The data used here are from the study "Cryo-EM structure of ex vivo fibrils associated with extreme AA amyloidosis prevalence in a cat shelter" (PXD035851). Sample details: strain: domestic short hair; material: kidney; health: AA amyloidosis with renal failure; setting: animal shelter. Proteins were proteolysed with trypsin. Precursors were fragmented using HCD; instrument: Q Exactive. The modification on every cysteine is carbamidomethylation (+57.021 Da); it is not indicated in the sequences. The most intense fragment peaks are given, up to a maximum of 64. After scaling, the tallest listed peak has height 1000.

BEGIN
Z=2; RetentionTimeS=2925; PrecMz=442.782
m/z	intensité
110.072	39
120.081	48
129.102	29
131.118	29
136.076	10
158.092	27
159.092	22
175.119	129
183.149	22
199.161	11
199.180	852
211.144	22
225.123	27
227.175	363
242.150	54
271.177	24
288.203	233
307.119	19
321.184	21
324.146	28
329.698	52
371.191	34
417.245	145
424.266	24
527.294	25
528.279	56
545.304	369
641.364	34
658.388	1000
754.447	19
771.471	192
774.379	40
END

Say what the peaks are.
175.119: y1, 288.203: y2, 417.245: y3, 545.304: y4, 658.388: y5, 329.698: y5^2+, 771.471: y6, 227.175: b2, 158.092: y1-NH3, 271.177: y2-NH3, 527.294: y4-H2O, 528.279: y4-NH3, 641.364: y5-NH3, 321.184: y5-NH3^2+, 754.447: y6-NH3, 199.180: a2, 242.150: int LQ, 371.191: int LQE

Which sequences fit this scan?
1. LLLQEIR: 0.99

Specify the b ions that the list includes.
b2.

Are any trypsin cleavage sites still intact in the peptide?
Count: 0.

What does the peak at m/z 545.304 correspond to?
m/z 545.304 = y4; the last 4 residues (QEIR), charge 1+.

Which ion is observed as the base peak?
The identity of the m/z 658.388 peak is y5: the last 5 residues (LQEIR), charge 1+.